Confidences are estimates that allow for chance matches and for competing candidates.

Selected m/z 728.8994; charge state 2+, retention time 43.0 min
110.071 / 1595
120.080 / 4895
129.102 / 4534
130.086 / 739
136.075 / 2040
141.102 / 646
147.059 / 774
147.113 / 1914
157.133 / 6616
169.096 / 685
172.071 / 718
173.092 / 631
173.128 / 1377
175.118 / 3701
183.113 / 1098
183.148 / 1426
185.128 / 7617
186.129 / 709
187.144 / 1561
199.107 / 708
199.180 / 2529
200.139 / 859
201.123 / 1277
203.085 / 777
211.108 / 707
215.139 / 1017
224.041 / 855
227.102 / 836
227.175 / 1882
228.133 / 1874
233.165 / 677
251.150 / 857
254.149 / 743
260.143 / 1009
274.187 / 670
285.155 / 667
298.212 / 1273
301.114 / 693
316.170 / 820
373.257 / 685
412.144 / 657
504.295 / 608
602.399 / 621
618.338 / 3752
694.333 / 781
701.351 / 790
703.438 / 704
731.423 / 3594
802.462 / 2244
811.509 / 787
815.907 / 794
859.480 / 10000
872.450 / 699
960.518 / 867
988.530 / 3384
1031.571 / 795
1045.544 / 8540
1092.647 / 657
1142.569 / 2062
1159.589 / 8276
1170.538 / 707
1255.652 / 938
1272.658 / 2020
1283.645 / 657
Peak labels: y1 (175.118) | y2 (274.187) | y3 (373.257) | y4 (504.295) | y5 (618.338) | y6 (731.423) | y7 (802.462) | y8 (859.480) | y9 (988.530) | y10 (1045.544) | y11 (1159.589) | y12 (1272.658) | b2 (185.128) | b3 (298.212) | y11-NH3 (1142.569) | y12-NH3 (1255.652) | a2 (157.133) | int(NG) (172.071) | int(LL-CO) (199.180) | int(LN-CO) (200.139) | int(LL) (227.175) | int(LN) (228.133) | int(LNG) (285.155) | int(NGE) (301.114)
Top hit: ALLNGEGAINMVVR
Certainty: near certain, 99%
Calculated monoisotopic mass: 1455.7868 Da
Precursor mass error: -1.7 ppm
Explained intensity: 63%
Cleavages seen: 12 of 13
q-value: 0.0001
Taxon: Homo sapiens
Precursor neutral mass: 1455.784 Da
Stretches of unproven order: A1-L2

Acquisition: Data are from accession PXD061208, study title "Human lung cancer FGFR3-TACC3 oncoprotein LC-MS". The sample under study is from Homo sapiens. Sample details: strain: A549; material: cell lysate immunoprecipitate; genotype: FGFR3 overexpression; extract: anti-FLAG immunoprecipitation. Digested with trypsin. These are HCD spectra acquired on Orbitrap Exploris 480.